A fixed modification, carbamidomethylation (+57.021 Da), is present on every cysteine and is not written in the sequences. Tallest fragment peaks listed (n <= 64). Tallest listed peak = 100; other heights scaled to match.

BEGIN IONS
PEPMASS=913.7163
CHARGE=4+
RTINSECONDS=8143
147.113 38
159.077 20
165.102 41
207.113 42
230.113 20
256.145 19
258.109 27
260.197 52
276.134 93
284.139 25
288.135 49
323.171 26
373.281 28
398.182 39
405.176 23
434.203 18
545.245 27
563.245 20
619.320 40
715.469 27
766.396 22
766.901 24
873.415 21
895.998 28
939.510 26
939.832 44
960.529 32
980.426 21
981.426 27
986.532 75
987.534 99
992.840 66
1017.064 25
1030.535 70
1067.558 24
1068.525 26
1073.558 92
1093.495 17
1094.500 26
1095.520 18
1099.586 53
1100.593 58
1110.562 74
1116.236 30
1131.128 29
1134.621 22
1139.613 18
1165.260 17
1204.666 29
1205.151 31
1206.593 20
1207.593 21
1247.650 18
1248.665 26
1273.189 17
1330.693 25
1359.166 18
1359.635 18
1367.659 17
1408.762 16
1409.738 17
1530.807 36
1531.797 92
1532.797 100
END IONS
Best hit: ASFQELCGVDHFDIIENLTREDYALTQIILK [0.99]
Mods: only the fixed ones; Share of listed intensity explained: 36%; Bond coverage: 18 of 30; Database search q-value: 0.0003; Protein: Kynurenine formamidase (Afmid, M0RC77); Location: 270-300; Species: Rattus norvegicus; Neutral mass: 3650.836 Da
Marked peaks:
147.113 → y1
260.197 → y2
373.281 → y3
715.469 → y6
895.998 → y15^2
960.529 → y16^2
1017.064 → y17^2
1131.128 → y19^2
1204.666 → y20^2
1273.189 → y21^2
1330.693 → y22^2
1408.762 → y24^2
939.510 → y24^3
992.840 → y25^3
1030.535 → y26^3
1073.558 → y27^3
1116.236 → y28^3
1165.260 → y29^3
159.077 → b2
434.203 → b4
563.245 → b5
1095.520 → b19^2
288.135 → b3-18
545.245 → b5-18
405.176 → int(FQE)

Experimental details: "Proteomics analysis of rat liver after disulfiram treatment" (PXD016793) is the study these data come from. Origin (species): Rattus norvegicus. Proteins were proteolysed with trypsin. Acquisition: HCD on Q Exactive.